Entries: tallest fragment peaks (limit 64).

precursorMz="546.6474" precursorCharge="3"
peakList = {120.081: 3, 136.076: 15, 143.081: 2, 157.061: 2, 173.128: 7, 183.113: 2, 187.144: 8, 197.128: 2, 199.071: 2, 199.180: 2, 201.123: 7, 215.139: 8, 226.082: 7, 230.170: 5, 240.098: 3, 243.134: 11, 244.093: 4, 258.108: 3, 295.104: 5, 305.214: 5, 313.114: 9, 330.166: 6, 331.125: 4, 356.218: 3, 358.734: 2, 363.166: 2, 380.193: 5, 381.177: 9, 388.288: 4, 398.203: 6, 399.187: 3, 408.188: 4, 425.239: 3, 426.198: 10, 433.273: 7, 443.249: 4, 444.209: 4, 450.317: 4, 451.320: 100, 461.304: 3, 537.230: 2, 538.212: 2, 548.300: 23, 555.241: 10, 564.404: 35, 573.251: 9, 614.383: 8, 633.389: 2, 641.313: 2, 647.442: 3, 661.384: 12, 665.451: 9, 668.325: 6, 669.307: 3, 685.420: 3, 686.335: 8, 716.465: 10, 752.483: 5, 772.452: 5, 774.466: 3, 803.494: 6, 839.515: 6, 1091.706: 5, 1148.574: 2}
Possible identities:
1. ENSIEILSSTIK[+304.2071], probability 0.99
Mods: a TMTpro tag on K12 | Monoisotopic mass: 1636.9208 Da | Share of listed intensity explained: 62% | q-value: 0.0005 | Observed mass: 1636.920 Da | Order taken from the database: E1-N2
Interpreted peaks: 451.320 -> y1 | 564.404 -> y2 | 243.134 -> int IE | 426.198 -> b4-18 | 555.241 -> b5-18 | 665.451 -> y3 | 313.114 -> b3-18 | 573.251 -> b5 | 686.335 -> b6 | 187.144 -> int TI-28 | 215.139 -> int TI | 201.123 -> int SI | 226.082 -> b2-18 | 173.128 -> int SI-28 | 839.515 -> y5 | 668.325 -> b6-18 | 330.166 -> int SIE | 305.214 -> tag ion | 752.483 -> y4 | 444.209 -> b4 | 443.249 -> int SIEI | 244.093 -> b2 | 331.125 -> b3 | 356.218 -> int IEI | 669.307 -> b6-17 | 647.442 -> y3-18 | 197.128 -> int TI-18 | 183.113 -> int SI-18

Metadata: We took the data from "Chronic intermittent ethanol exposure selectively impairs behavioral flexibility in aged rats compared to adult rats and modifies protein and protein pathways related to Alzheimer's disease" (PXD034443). The sample analysed here came from Rattus norvegicus. Conditions of this sample: material: hippocampus; time: young adult (8 weeks old at start); tmt mix: ethanol gavage and water gavage rats; fraction: 20. Cleaved with trypsin. MS/MS acquired on Q Exactive HF.